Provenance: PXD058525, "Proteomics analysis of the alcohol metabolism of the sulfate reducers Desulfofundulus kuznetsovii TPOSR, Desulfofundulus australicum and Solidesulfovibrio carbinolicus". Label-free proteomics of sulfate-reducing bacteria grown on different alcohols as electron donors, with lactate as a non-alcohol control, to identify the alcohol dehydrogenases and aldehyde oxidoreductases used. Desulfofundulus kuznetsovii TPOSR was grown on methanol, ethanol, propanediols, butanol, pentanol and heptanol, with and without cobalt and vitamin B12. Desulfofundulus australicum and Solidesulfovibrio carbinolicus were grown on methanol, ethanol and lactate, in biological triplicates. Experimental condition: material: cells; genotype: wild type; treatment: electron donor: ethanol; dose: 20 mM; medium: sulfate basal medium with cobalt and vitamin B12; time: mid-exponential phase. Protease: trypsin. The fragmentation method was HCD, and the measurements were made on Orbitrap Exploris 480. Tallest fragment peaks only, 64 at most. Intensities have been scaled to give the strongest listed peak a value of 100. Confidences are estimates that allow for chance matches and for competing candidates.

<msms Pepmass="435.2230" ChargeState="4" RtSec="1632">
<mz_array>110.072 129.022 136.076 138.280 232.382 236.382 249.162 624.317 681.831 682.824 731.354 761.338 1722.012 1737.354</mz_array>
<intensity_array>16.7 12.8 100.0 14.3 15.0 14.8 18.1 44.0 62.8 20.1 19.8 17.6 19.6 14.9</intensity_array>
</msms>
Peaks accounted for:
624.317 → y9^2+
681.831 → y10^2+
731.354 → y11^2+
249.162 → a2
136.076 → immonium Y
Matches:
1) LYVDWERWDKAEK [fairly confident]
Mods: none | Molecular formula: C81H116N20O23 | Precursor neutral mass: 1736.863 Da